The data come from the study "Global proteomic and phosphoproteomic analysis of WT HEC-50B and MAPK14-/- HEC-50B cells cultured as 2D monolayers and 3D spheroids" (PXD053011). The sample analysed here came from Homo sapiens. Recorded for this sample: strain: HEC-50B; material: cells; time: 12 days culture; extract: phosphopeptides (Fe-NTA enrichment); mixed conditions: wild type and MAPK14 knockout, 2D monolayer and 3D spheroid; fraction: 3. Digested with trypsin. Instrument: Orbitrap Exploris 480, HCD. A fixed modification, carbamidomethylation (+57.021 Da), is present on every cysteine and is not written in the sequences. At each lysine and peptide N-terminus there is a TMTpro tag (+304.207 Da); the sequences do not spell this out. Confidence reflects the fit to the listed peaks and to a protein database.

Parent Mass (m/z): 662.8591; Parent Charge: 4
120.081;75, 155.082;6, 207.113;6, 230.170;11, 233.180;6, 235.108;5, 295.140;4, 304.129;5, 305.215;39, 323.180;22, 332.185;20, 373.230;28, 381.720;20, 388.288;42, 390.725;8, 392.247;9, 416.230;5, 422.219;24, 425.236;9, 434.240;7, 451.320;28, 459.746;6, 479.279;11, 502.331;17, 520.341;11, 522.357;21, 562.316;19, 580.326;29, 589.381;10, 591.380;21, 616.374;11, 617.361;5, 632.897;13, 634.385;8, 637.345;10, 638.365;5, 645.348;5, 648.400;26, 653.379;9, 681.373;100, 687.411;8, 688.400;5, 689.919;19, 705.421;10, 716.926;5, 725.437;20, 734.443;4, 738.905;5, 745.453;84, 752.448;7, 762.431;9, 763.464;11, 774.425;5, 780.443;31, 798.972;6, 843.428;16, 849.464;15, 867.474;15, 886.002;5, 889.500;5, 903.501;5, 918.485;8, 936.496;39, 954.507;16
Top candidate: SSTTVSSFANSKPGS[Phospho]AK
How sure: secure
Next best: none close
Molecular formula: C93[13C]21H190N23[15N]6O39P; Precursor mass error: +1.2 ppm; Intensity explained: 78%; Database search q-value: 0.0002; Observed mass: 2647.407 Da; Residues the ladder does not order: N10-S11, P13-S15
Peak assignments:
120.081	imm F
155.082	internal-PG
207.113	internal-SF-CO
235.108	internal-SF
305.215	cleaved tag
373.230	y5-H3PO4++
392.247	b1
422.219	y5++
451.320	y1
479.279	b2
502.331	internal-SK-H2O
520.341	internal-SK
522.357	y2
562.316	b3-H2O
580.326	b3
589.381	y6-H3PO4++
591.380	y3-H3PO4
616.374	internal-NSK-H2O
632.897	y7-H3PO4++
634.385	internal-NSK
638.365	y6++
648.400	y4-H3PO4
653.379	a4
681.373	b4
689.919	y8-H3PO4++
705.421	internal-ANSK
725.437	y9-H3PO4++
738.905	y8++
745.453	y5-H3PO4
752.448	a5
762.431	b5-H2O
774.425	y9++
780.443	b5
798.972	y10-H3PO4++
843.428	y5
849.464	b6-H2O
867.474	b6
886.002	y12-H3PO4++
903.501	b12++
936.496	b7-H2O
954.507	b7